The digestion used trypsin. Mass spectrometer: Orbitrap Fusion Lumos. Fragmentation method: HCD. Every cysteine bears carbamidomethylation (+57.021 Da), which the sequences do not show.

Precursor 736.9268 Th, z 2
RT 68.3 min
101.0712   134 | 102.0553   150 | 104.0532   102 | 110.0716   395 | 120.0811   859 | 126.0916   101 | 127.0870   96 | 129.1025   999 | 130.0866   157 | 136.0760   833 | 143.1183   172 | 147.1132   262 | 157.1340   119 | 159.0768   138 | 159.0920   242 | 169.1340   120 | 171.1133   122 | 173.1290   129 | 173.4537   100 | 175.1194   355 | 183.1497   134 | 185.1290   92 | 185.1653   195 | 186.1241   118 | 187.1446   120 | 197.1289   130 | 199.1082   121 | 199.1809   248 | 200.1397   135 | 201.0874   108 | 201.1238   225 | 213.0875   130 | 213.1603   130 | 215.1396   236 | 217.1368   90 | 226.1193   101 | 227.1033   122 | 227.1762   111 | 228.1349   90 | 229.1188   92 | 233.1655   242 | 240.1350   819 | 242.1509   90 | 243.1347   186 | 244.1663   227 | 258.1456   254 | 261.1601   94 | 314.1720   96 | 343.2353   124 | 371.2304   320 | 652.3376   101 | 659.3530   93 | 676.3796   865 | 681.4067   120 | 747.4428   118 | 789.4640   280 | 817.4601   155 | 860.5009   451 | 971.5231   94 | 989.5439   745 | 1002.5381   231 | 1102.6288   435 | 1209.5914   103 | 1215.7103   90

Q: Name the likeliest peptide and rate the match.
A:
* ASVLIEALPYIQR, 99%

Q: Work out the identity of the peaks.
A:
101.0712  imm(Q)
102.0553  imm(E)
136.0760  imm(Y)
159.0768  b2
175.1194  y1
240.1350  b3-H2O
258.1456  b3
314.1720  internal IEA
343.2353  a4
371.2304  b4
659.3530  y5-NH3
676.3796  y5
789.4640  y6
860.5009  y7
989.5439  y8
1102.6288  y9
1215.7103  y10